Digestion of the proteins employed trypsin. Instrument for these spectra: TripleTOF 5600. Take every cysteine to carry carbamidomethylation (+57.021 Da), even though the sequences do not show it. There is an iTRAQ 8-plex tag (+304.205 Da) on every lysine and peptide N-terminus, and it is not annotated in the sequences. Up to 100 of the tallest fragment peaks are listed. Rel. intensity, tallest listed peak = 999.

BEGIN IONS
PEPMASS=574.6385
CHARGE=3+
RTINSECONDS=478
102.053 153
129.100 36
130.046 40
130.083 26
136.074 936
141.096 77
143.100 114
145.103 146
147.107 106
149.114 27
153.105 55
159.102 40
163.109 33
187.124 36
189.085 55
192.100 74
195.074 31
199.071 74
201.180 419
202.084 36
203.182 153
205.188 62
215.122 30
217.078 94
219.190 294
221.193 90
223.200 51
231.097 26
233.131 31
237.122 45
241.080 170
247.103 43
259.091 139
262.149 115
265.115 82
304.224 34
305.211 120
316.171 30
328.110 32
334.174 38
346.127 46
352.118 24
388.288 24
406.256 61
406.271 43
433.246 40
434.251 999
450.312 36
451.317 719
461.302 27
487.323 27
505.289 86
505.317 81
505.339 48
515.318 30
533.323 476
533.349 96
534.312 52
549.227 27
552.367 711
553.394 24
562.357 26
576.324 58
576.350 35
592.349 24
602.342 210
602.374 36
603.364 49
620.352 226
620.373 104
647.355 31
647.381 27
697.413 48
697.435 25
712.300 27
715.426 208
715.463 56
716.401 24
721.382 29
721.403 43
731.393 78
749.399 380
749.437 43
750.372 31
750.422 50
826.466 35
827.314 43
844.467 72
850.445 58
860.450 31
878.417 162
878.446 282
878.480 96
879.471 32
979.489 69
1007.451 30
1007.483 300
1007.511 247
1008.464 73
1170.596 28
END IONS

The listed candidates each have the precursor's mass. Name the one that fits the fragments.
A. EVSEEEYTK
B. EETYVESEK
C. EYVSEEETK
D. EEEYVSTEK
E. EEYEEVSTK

A fits best. The matched b and y ions number 10 for A, 2 for B, 3 for C, 2 for D and 3 for E.

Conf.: firm
Peak identities: 451.317 -> y1; 552.367 -> y2; 715.426 -> y3; 844.467 -> y4; 434.251 -> b1; 533.323 -> b2; 620.352 -> b3; 749.399 -> b4; 878.446 -> b5; 1007.483 -> b6; 697.413 -> y3-H2O; 826.466 -> y4-H2O; 515.318 -> b2-H2O; 602.342 -> b3-H2O; 731.393 -> b4-H2O; 406.256 -> a1; 721.403 -> a4; 850.445 -> a5; 979.489 -> a6; 231.097 -> int(EE-CO); 241.080 -> int(EE-H2O); 259.091 -> int(EE); 346.127 -> int(SEE); 136.074 -> imm. Y; 305.211 -> whole tag